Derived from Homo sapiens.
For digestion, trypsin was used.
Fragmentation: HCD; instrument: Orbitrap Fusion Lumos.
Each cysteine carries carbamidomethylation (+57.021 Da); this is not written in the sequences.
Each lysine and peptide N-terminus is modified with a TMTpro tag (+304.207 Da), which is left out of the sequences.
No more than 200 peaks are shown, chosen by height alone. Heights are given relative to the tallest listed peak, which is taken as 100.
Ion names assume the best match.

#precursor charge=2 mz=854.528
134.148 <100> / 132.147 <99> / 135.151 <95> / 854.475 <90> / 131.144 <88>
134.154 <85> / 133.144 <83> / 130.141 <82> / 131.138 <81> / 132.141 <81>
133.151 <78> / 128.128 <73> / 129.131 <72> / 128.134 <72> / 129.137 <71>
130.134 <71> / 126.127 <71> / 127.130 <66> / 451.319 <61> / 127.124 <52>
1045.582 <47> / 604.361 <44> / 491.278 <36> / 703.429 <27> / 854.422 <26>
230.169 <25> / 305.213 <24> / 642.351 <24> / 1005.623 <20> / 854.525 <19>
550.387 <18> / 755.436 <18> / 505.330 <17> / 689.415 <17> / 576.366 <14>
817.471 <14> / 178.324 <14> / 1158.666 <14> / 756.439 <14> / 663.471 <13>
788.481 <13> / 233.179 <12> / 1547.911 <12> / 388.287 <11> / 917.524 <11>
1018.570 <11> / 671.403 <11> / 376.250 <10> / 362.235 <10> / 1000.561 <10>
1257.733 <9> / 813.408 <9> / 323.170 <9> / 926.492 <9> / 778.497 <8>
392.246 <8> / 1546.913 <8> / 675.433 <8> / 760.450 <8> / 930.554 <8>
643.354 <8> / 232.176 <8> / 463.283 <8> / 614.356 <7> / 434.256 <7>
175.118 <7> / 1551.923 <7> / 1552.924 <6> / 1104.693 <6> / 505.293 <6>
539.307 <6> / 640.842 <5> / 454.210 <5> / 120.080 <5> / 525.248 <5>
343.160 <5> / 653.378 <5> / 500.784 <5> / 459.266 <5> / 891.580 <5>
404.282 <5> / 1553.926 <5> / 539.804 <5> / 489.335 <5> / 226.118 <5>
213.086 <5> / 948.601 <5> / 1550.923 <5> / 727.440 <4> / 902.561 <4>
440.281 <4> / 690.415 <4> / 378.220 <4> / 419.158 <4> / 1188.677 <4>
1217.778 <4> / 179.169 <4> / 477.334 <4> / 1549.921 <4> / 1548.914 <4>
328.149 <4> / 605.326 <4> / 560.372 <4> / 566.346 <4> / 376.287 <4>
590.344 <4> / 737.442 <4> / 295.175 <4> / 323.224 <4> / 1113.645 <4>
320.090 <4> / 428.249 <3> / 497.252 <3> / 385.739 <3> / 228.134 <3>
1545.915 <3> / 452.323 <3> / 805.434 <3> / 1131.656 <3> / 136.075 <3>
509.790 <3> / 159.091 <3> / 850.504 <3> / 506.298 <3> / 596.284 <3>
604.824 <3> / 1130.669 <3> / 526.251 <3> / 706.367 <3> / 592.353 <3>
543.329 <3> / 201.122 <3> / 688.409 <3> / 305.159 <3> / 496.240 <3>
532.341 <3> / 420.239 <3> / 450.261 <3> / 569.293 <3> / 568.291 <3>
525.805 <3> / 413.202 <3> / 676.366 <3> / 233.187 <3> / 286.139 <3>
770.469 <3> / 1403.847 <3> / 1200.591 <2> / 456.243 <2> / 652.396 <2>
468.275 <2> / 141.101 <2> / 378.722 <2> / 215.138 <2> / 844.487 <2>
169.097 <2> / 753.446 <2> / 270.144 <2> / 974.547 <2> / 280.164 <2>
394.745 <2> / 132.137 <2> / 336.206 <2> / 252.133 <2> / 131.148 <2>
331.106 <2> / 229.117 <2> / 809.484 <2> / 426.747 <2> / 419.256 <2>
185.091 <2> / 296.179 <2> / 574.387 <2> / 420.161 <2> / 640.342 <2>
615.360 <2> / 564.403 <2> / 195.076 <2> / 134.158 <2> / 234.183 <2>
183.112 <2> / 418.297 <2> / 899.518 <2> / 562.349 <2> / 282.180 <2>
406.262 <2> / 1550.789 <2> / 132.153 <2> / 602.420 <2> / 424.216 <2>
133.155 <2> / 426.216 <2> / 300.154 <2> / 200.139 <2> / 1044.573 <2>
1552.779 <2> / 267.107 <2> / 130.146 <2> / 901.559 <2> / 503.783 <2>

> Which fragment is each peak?
451.319	y(1) +K
550.387	y(2) +V
663.471	y(3) +I
778.497	y(4) +D
891.580	y(5) +L
948.601	y(6) +G
1005.623	y(7) +G
1104.693	y(8) +V
1217.778	y(9) +L
362.235	b(1) +G
491.278	b(2) +E
604.361	b(3) +L
703.429	b(4) +V
760.450	b(5) +G
817.471	b(6) +G
930.554	b(7) +L
1045.582	b(8) +D
1158.666	b(9) +I
1257.733	b(10) +V
463.283	a(2)
576.366	a(3)
675.433	a(4)
902.561	a(7)
1130.669	a(9)
854.525	p^2
201.122	int LD-28
228.134	int GGL
229.117	int LD
286.139	int GLD
343.160	int GGLD
305.213	cleaved tag
126.127	tag reporter
127.124	tag reporter
127.130	tag reporter
128.128	tag reporter
128.134	tag reporter
129.131	tag reporter
129.137	tag reporter
130.134	tag reporter
130.141	tag reporter
130.146	tag reporter
131.138	tag reporter
131.144	tag reporter
131.148	tag reporter
132.137	tag reporter
132.141	tag reporter
132.147	tag reporter
132.153	tag reporter
133.144	tag reporter
133.151	tag reporter
133.155	tag reporter
134.148	tag reporter
134.154	tag reporter
134.158	tag reporter
135.151	tag reporter
452.323	y(1) 13C

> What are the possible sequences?
GELVGGLDIVK
Confidence: firm
Further peaks fit a co-eluting peptide: SLPSVETLGCTSVICSDK (3+, m/z 854.45): b(2) 505.330, y(2) 566.346, y(3) 653.378, b(4) 689.415, b(5) 788.481, y(4) 813.408, b(6) 917.524, y(5) 926.492, b(7) 1018.570, b(8) 1131.656, b(9) 1188.677